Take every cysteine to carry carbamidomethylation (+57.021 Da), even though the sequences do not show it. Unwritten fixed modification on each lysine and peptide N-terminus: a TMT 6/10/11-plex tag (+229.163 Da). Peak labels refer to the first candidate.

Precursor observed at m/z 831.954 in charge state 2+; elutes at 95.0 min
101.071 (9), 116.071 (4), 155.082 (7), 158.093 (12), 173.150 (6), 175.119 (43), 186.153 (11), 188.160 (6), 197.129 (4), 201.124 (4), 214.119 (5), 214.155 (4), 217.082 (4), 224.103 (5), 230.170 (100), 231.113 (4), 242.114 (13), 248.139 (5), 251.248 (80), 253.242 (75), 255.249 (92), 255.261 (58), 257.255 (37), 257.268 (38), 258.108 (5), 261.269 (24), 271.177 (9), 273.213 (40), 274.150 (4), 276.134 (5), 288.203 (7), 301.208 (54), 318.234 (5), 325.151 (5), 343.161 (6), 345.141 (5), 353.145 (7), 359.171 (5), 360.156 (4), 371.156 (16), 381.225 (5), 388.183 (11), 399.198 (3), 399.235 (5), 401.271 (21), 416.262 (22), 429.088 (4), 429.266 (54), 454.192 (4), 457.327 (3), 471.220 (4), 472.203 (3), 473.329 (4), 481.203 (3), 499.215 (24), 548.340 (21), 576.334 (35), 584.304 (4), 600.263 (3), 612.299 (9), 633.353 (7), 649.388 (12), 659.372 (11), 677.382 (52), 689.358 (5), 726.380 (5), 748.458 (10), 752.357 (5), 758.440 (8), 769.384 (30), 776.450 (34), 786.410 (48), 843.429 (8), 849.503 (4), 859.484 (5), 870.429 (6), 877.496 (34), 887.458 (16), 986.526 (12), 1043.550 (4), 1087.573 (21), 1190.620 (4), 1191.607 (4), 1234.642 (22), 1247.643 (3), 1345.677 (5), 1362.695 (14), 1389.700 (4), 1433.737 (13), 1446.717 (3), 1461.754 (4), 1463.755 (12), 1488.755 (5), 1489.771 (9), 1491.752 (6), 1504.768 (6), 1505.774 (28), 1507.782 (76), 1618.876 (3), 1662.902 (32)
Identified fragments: 175.119 (y1) | 288.203 (y2) | 416.262 (y3) | 689.358 (y6) | 786.410 (y7) | 887.458 (y8) | 986.526 (y9) | 1087.573 (y10) | 1234.642 (y11) | 1362.695 (y12) | 301.208 (b1) | 429.266 (b2) | 576.334 (b3) | 677.382 (b4) | 776.450 (b5) | 877.496 (b6) | 1247.643 (b10) | 158.093 (y1-NH3) | 271.177 (y2-NH3) | 399.235 (y3-NH3) | 769.384 (y7-NH3) | 870.429 (y8-NH3) | 1345.677 (y12-NH3) | 659.372 (b4-H2O) | 758.440 (b5-H2O) | 859.484 (b6-H2O) | 273.213 (a1) | 401.271 (a2) | 548.340 (a3) | 649.388 (a4) | 748.458 (a5) | 849.503 (a6) | 1662.902 (parent) | 224.103 (PGS-H2O internal) | 242.114 (PGS internal) | 343.161 (TPGS internal) | 345.141 (SEQ internal) | 371.156 (PGSE internal) | 499.215 (PGSEQ internal) | 612.299 (PGSEQI internal) | 101.071 (Q immonium) | 230.170 (tag ion)
Leading candidate: AQFTVTPGSEQIR
Confidence in the match: secure
Modifications: only the fixed ones; Order not shown by the fragments: G8-E10

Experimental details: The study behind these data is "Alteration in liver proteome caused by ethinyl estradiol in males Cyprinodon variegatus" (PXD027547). organism=Cyprinodon variegatus. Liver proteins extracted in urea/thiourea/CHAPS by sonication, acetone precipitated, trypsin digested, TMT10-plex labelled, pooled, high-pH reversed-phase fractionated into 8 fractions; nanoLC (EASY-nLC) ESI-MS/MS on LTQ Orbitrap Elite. Sample details: run type: fraction series; material: liver; sex: male; TMT mix: 5 ethinyl estradiol 100 ng/L pools and 5 solvent control (DMSO) pools; time: 7 days exposure. Protease for the digest: trypsin. Instrument for these spectra: LTQ Orbitrap Elite.